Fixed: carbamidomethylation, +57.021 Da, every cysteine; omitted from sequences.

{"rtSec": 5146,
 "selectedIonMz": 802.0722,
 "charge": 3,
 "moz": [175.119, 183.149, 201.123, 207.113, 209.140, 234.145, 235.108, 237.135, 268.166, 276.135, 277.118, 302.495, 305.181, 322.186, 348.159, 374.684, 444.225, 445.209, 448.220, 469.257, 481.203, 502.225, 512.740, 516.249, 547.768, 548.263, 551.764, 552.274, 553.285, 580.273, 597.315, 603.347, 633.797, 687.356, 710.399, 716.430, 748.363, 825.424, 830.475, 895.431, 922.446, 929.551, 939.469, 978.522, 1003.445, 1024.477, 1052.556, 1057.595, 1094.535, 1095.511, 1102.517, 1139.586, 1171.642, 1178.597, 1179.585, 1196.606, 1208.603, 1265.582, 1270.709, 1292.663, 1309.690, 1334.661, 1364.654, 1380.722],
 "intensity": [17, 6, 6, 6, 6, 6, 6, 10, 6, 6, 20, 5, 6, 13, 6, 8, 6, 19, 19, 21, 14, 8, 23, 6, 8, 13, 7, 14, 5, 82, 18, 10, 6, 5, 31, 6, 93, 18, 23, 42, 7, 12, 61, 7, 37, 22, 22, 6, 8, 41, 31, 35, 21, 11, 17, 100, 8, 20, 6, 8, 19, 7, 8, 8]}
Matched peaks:
175.119  y1 +R
322.186  y2 +F
469.257  y3 +F
597.315  y4 +Q
710.399  y5 +L
825.424  y6 +D
939.469  y7 +N
1052.556  y8 +L
1139.586  y9 +S
1196.606  y10 +G
1309.690  y11 +L
1380.722  y12 +A
237.135  b2 +HV
481.203  b4 +ED
580.273  b5 +V
748.363  b7 +PA
374.684  b7++
895.431  b8 +F
448.220  b8++
1024.477  b9 +Q[Deamidated]
512.740  b9++
1095.511  b10 +A
548.263  b10++
1208.603  b11 +L
922.446  y7-NH3
1178.597  y10-H2O
1179.585  y10-NH3
1292.663  y11-NH3
209.140  a2
552.274  a5
201.123  int SL
268.166  int VPA
276.135  int QF
277.118  int FQ[Deamidated]
445.209  int PAFQ[Deamidated]
516.249  int PAFQ[Deamidated]A
Top candidate: HVEDVPAFQ[Deamidated]ALGSLNDLQFFR, very high, 99%
Calculated monoisotopic mass: 2403.1859 Da
Error: +3.7 ppm
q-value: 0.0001

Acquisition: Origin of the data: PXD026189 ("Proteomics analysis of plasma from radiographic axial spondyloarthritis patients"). The sample material stems from Homo sapiens. Conditions of this sample: material: depleted plasma; time: baseline; treatment: none (pre-treatment); clinical group: axial spondyloarthritis, responder. Cleaved with trypsin. The instrument used was Q Exactive HF.